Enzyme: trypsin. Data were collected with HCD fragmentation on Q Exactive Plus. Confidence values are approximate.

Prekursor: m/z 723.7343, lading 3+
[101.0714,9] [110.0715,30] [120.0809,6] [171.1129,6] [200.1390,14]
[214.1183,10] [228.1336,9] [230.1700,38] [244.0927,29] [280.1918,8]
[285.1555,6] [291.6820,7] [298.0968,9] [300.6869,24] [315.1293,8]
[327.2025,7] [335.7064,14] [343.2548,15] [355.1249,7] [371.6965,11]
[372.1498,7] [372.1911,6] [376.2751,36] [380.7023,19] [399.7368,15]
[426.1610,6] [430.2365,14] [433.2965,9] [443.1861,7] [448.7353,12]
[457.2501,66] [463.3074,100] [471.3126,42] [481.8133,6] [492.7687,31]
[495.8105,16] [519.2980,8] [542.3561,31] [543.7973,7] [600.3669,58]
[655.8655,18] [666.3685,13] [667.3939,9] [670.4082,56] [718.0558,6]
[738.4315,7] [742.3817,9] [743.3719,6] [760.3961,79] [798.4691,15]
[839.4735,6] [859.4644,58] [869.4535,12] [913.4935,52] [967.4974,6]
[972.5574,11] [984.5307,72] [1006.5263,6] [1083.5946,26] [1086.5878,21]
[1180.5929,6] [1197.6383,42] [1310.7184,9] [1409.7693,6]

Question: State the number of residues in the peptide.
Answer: The peptide has 15 residues.

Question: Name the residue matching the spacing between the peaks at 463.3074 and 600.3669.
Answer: A residue mass of 137.0589, that of histidine (H), matches the observed gap of 137.0595.

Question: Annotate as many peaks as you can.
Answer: 376.28 is y1 +K[+229.1629], 463.31 is y2 +S, 600.37 is y3 +H, 300.69 is y3++, 760.40 is y4 +C[+57.0215], 380.70 is y4++, 859.46 is y5 +V, 430.24 is y5++, 972.56 is y6 +I, 1086.59 is y7 +N, 543.80 is y7++, 343.25 is b1 +[+229.1629]-L, 471.31 is b2 +Q, 670.41 is b4 +AQ, 798.47 is b5 +Q, 913.49 is b6 +D, 984.53 is b7 +A, 1083.59 is b8 +V, 1197.64 is b9 +N, 1310.72 is b10 +I, 291.68 is y3-H2O++, 742.38 is y4-H2O, 743.37 is y4-NH3, 371.70 is y4-H2O++, 372.19 is y4-NH3++, 967.50 is b7-NH3, 718.06 is precursor-NH3+++, 171.11 is internal-AV, 200.14 is internal-NI-CO, 214.12 is internal-VN, 228.13 is internal-NI, 244.09 is internal-QD, 285.16 is internal-AVN, 298.10 is internal-C[+57.0215]H, 315.13 is internal-QDA, 327.20 is internal-VNI, 372.15 is internal-QQD, 443.19 is internal-AQQD, 101.07 is imm Q, 110.07 is imm H, 230.17 is intact tag

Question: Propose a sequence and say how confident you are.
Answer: [+229.1629]-LQAQQDAVNIVC[+57.0215]HSK[+229.1629] (0.99)

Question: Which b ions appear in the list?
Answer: b1, b2, b4, b5, b6, b7, b8, b9 and b10.

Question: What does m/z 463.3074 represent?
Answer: Identity of m/z 463.3074: y2 - the last 2 residues (SK), charge 1+.

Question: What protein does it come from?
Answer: 26S proteasome non-ATPase regulatory subunit 4 (RCJMB04_31h10, Q5ZI14), residues 26 to 40.